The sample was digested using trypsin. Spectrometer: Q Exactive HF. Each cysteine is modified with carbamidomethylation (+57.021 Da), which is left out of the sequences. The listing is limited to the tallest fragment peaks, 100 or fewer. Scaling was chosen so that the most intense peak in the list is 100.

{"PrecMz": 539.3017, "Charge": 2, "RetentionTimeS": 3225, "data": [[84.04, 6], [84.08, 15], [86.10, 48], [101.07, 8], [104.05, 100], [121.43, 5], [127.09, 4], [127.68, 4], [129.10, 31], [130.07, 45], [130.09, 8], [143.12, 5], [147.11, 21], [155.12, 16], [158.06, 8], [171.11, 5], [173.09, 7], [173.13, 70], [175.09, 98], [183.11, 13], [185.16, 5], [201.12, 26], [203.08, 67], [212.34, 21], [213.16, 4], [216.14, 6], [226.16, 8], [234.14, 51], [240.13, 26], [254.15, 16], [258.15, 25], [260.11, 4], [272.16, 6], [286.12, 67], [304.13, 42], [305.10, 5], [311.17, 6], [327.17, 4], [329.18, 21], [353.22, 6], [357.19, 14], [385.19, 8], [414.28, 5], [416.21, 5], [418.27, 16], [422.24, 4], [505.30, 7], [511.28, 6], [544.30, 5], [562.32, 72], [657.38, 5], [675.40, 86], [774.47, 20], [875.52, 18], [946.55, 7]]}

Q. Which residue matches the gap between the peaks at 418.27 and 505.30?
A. For a gap of 87.03, the match is serine (S), with residue mass 87.03.

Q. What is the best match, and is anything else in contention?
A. MATVLGSLASK (confident)

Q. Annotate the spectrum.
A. imm K-NH3 = 84.08, imm L/I = 86.10, imm M = 104.05, y(1)-H2O = 129.10, y(1)-NH3 = 130.09, internal-LG-CO = 143.12, y(1) = 147.11, internal-LG = 171.11, internal-AT = 173.09, internal-TV-CO = 173.13, a(2) = 175.09, internal-TV-H2O = 183.11, internal-VL-CO = 185.16, internal-TV = 201.12, b(2) = 203.08, internal-VL = 213.16, y(2)-H2O = 216.14, y(2) = 234.14, internal-LGS-H2O = 240.13, internal-ATV-H2O = 254.15, internal-LGS = 258.15, internal-ATV = 272.16, b(3)-H2O = 286.12, b(3) = 304.13, internal-GSLA = 329.18, b(4)-H2O = 385.19, y(4) = 418.27, y(5) = 505.30, y(6)-H2O = 544.30, y(6) = 562.32, y(7)-H2O = 657.38, y(7) = 675.40, y(8) = 774.47, y(9) = 875.52, y(10) = 946.55

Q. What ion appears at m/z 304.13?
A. The signal at m/z 304.13 corresponds to b(3), namely the first 3 residues (MAT), charge 1+.